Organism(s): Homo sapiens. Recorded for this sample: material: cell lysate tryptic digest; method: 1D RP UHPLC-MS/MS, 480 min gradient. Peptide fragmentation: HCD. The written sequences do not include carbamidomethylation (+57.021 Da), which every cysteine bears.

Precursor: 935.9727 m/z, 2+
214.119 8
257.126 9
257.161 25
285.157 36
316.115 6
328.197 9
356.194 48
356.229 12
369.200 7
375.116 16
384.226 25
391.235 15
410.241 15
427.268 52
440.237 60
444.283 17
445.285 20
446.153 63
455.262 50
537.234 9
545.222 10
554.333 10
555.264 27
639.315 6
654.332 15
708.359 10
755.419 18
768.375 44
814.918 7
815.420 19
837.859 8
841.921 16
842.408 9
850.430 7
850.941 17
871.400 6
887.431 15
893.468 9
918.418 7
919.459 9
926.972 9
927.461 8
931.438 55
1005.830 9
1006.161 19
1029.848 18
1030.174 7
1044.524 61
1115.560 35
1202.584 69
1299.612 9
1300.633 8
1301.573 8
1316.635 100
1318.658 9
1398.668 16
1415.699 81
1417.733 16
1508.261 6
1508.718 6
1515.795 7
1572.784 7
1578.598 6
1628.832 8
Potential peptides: {"AVAGGVVNSALYNVDAGHR isolated at M+1": "90%"}
Calculated monoisotopic mass: 1868.9493 Da
Bonds covered: 14 of 18
From protein: Prohibitin 1 (PHB1, P35232)
Location: 17-35
Species: Homo sapiens
Residues whose order the peaks leave open: A1-V2, G17-R19
Fragment annotation:
214.12	int(VN)
285.16	int(VAGG)
328.20	a5
356.19	b5
369.20	y3
427.27	a6
440.24	y4
455.26	b6
554.33	b7
555.26	y5
654.33	y6
708.36	y13++
768.38	y7
814.92	y16++
815.42	y16++ isotope
841.92	y17-NH3++
850.43	y17++
926.97	prec-NH3++
931.44	y8
1044.52	y9
1115.56	y10
1202.58	y11
1299.61	y12-NH3
1316.64	y12
1398.67	y13-NH3
1415.70	y13
1628.83	y16